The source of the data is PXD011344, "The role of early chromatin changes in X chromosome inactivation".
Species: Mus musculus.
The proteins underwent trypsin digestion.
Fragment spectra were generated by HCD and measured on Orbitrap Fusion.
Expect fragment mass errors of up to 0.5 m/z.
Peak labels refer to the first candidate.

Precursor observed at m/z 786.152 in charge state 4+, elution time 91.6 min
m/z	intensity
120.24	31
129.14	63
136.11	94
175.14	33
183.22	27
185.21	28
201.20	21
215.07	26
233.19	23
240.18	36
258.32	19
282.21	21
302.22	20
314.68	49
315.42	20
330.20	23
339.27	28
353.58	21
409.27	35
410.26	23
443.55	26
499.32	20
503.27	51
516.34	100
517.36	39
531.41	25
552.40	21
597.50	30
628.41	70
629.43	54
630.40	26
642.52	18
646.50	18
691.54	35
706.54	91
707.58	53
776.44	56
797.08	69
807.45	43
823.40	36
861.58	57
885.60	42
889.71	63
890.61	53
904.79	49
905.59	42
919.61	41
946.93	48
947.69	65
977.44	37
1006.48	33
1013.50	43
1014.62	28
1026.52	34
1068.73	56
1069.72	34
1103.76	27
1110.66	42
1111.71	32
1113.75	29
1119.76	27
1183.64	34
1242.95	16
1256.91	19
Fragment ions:
516.34	y5+
797.08	b13++
947.69	b15++
129.14	y1-H2O+
776.44	y7+
904.79	y8+
517.36	y5+ 13C
1183.64	b19++
120.24	Imm-F
1119.76	b18++
215.07	b2+
315.42	y6++
499.32	y5-NH3+
642.52	b10++
Sequences that fit:
#1 N[+0.9840]VRNDWLDLRVPIWDQDTQFLPGSQK (prob. 30%)
Neutral mass: 3140.579 Da